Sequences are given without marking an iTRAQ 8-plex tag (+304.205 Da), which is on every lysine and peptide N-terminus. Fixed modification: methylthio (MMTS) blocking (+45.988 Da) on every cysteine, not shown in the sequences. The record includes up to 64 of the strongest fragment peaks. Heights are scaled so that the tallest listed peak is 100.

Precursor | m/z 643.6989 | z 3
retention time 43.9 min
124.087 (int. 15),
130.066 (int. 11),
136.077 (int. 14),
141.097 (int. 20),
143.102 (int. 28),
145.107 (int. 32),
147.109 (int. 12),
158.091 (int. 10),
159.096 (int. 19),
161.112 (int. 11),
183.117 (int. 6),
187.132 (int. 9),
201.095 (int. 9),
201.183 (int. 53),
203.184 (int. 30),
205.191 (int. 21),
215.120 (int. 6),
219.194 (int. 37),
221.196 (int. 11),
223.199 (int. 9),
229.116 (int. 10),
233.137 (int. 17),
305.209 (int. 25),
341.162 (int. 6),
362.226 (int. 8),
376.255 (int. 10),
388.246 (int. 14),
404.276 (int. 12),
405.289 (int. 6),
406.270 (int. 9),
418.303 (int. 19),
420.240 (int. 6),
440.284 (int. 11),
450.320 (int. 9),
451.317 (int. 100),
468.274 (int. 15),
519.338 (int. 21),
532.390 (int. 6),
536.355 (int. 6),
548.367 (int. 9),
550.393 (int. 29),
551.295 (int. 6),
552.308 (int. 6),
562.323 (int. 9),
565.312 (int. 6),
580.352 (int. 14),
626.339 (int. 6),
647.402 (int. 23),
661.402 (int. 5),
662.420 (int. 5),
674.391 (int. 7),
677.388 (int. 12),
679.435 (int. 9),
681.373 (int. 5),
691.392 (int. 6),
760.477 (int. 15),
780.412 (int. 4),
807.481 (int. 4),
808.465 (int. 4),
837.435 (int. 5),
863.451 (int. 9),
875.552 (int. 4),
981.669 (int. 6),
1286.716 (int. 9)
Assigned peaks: {"305.209": "tag ion", "451.317": "y1", "519.338": "b2", "550.393": "y2", "647.402": "b3", "679.435": "y3", "760.477": "b4"}
Proposed sequence: TLQLDNNFEVK - confident, 99%
Mods: only the fixed ones
Matched intensity: 25%
Bonds covered: 6 of 10
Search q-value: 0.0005
Species: Homo sapiens
Residues whose order the peaks leave open: T1-L2, D5-F8

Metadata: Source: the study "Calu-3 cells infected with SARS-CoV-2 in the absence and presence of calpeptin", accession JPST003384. This one is from Homo sapiens. The sample: strain: Calu-3; material: cells. The sample was digested using trypsin. Analysis was carried out on TripleTOF 5600.